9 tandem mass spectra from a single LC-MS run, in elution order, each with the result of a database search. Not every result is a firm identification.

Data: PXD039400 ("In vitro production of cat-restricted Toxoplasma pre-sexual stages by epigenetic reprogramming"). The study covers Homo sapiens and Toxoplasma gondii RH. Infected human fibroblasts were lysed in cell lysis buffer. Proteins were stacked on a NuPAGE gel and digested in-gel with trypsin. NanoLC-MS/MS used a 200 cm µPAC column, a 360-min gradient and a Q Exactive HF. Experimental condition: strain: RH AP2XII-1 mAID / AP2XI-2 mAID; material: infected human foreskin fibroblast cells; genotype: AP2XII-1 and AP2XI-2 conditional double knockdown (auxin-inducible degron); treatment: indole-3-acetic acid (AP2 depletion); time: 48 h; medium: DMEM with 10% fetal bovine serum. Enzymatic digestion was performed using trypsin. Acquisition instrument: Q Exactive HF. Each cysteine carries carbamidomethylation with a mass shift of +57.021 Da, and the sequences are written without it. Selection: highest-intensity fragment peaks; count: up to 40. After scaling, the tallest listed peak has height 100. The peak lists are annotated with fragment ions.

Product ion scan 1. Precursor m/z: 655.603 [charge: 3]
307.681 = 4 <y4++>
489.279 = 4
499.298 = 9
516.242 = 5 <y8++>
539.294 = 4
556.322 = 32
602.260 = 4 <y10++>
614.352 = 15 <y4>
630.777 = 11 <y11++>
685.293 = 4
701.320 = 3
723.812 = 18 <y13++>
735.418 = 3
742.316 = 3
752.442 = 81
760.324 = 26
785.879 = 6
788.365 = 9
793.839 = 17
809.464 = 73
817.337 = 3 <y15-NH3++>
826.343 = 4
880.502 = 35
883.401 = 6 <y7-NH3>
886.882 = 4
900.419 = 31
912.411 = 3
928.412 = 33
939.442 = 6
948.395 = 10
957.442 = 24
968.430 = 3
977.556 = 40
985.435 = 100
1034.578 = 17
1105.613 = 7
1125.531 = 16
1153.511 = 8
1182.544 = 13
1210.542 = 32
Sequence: GAGEGM[Oxidation]GEGGDMNGDWRPR, probability 90%
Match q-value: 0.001
From protein: Ribosomal protein RPS10 (BN1205_055450, B9PX63)
Location: 110-128
Probably co-isolated: SGDRGETGPAGPAGPVGPVGAR, charge 3, m/z 654.67; its peaks: 499.30 [y5], 556.32 [y6], 752.44 [y8], 760.32 [b8], 809.46 [y9], 880.50 [y10], 928.41 [b10], 977.56 [y11], 985.44 [b11], 1034.58 [y12], 1105.61 [y13], 1210.54 [b14]

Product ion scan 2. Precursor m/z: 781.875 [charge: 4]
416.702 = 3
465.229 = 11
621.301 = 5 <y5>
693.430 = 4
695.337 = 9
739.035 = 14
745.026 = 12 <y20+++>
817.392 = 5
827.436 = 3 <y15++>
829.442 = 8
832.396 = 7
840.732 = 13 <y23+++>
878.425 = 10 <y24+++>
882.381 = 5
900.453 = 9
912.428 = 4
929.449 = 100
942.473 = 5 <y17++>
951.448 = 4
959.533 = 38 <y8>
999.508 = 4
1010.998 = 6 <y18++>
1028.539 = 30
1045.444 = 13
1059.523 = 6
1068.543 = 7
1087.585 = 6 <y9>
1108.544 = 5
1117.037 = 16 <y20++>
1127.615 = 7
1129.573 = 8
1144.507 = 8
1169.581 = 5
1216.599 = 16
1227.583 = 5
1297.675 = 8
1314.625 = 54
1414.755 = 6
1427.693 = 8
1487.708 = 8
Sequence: SSVSMIASEPDHDDGSVVSHQPIKPDFSR, probability 90%
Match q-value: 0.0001
From protein: Apical cap protein 1 (BN1205_095600, B9PK14)
Location: 151-179
Probably co-isolated: KPPTVVAYGDVSTVPHYEEVR, charge 3, m/z 781.74; its peaks: 693.43 [b7], 695.34 [y5], 832.40 [y6], 929.45 [y7], 1028.54 [b10], 1127.62 [b11], 1129.57 [y9], 1216.60 [y10], 1414.76 [b14], 1487.71 [y13]

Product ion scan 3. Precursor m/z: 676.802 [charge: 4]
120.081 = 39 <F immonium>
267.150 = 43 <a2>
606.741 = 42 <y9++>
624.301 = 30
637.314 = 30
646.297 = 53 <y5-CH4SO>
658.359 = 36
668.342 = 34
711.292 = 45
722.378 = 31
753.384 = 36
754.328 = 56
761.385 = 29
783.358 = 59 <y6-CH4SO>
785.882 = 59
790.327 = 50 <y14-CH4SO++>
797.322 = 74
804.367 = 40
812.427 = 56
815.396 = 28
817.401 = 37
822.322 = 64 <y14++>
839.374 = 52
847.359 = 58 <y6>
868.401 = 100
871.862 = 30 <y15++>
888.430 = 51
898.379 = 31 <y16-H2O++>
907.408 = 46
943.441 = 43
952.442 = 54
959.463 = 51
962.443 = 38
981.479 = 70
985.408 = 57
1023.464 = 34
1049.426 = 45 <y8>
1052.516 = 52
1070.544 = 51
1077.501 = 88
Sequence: FFTLGSHTAVASTGDYSDHQMM[Oxidation]ER, probability 30% / FFTLGSHTAVASTGDYSDHQM[Oxidation]MER, probability 30%
Positional isomers that this scan does not fully resolve.

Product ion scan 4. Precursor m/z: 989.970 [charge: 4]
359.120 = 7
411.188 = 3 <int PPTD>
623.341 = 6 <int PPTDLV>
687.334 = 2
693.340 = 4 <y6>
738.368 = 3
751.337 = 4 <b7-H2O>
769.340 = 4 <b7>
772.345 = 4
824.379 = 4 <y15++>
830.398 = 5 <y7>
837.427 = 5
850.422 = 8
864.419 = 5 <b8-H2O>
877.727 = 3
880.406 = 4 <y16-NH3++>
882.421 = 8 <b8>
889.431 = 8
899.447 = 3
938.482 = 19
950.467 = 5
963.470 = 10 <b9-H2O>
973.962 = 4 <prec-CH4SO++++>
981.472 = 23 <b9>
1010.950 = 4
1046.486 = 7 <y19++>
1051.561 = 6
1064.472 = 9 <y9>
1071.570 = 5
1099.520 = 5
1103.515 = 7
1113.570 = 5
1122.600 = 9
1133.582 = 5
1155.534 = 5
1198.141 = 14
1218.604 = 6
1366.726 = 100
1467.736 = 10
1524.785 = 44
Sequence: EQTPPTDLVLDGEDLELESVELDGNALSM[Oxidation]HSTETQK, probability 60%

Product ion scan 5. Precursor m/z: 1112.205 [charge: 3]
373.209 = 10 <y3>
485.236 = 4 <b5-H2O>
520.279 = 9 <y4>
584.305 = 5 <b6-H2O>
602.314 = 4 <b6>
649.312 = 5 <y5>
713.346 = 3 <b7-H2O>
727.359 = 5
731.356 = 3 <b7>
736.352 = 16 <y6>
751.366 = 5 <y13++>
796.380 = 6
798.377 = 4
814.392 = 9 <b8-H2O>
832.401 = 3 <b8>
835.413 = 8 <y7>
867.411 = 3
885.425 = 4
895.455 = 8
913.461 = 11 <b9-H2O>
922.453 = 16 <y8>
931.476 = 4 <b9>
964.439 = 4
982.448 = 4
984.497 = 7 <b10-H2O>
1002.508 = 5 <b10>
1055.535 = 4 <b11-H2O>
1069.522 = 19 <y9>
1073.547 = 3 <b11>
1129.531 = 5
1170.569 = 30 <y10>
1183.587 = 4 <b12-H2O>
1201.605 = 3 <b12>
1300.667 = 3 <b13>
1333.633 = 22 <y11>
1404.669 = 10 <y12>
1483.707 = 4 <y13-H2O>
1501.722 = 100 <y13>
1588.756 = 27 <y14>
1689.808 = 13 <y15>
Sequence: SVTSQVETVAAQVSEETSPAYTFSVSEFPEK, probability 99%
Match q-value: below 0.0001
From protein: SAG-related sequence protein SRS48Q (TGVEG_207015, V4YI91)
Location: 307-337

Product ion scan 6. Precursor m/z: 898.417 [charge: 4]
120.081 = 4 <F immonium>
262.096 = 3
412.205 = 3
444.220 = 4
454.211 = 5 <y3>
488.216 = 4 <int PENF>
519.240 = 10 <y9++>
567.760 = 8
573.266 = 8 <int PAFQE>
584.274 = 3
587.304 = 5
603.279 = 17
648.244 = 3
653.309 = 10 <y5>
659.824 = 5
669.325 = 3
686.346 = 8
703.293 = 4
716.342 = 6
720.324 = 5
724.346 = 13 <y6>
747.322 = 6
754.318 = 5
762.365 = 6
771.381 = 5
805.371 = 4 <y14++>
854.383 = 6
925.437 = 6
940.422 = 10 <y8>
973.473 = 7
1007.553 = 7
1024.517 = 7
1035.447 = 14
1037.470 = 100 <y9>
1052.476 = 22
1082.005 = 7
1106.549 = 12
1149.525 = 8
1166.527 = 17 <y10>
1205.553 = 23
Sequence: NVNDSIQFACPENFVVFPAFQEPSEAAQFCK, probability 60%

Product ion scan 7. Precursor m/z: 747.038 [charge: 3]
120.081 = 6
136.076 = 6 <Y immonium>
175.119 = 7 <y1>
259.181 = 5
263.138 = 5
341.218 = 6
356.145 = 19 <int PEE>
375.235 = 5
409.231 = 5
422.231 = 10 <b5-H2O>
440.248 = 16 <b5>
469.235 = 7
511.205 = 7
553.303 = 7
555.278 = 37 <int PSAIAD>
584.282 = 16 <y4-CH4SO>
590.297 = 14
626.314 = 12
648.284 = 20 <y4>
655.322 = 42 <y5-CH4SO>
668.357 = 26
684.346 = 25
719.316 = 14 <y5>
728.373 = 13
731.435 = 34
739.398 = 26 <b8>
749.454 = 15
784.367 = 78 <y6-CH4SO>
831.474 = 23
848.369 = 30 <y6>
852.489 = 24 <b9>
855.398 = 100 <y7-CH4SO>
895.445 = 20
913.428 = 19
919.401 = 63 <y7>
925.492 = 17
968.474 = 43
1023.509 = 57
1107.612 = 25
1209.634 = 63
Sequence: LAPSAIADLPEEIAEAYYM[Oxidation]R, probability 90%
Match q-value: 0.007
From protein: DNA replication licensing factor MCM6 (BN1205_069990, A0A125YGJ7)
Location: 104-123

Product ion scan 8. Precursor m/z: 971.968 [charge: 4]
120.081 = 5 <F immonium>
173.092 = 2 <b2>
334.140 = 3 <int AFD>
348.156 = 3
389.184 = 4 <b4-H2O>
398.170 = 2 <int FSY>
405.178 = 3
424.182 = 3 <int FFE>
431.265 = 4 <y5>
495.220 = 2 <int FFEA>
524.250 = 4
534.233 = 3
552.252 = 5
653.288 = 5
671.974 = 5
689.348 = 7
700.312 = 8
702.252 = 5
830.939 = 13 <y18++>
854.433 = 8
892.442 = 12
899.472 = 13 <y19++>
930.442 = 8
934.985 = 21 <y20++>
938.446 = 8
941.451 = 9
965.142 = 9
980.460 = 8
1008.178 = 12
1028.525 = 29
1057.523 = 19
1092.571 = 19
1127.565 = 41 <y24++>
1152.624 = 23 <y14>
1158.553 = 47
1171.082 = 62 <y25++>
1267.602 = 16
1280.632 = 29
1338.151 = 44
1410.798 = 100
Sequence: TAFSYFFEAFDAFSAQDAAHHSQRPPSAAGAAVAAAAK, probability 60%

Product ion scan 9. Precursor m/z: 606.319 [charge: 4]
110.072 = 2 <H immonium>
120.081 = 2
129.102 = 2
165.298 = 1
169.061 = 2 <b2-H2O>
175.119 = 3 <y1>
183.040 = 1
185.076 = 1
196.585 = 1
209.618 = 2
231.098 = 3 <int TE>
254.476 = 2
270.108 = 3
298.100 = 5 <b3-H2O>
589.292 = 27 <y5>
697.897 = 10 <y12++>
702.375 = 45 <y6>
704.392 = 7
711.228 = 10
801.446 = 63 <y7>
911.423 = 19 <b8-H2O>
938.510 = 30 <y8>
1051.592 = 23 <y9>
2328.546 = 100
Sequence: EGEELDKQVTELLHVIGEIDR, probability 90%
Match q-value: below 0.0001
From protein: Putative signal recognition particle domain protein (BN1205_061170, B9Q734)
Location: 1011-1031